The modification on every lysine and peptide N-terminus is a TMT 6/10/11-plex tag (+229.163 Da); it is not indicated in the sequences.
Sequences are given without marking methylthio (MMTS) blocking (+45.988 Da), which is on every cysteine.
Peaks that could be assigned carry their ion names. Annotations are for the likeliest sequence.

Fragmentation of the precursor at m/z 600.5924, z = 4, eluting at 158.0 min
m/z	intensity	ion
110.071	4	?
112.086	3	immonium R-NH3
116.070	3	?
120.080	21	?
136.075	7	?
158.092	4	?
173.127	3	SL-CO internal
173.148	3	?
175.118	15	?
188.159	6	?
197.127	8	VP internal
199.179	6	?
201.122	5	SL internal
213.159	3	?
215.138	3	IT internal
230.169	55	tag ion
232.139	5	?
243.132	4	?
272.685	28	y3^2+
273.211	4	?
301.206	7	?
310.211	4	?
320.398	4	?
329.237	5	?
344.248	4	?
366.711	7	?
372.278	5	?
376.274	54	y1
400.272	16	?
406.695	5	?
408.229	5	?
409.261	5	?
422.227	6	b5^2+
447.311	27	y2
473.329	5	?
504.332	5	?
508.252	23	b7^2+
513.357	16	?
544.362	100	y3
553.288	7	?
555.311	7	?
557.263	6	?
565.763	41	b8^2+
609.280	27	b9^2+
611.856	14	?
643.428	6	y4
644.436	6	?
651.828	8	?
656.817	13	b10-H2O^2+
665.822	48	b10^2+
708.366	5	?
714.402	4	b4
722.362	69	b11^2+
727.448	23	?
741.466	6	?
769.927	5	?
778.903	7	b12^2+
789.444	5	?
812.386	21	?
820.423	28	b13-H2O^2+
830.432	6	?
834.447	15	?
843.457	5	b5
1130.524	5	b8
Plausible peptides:
1. RAEQEGDDSLLITVVPAK (prob. 0.99)
Error: -2.8 ppm
Bonds covered: 12 of 17
Observed mass: 2398.340 Da
Residues whose order the peaks leave open: R1-Q4, G6-D7, T13-V14

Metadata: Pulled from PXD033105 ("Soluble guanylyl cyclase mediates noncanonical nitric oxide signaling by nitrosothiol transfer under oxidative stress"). Species listed for the study: Mus musculus and Rattus norvegicus. The protein sample was treated with trypsin for digestion. Measurements were performed with Q Exactive HF as the instrument.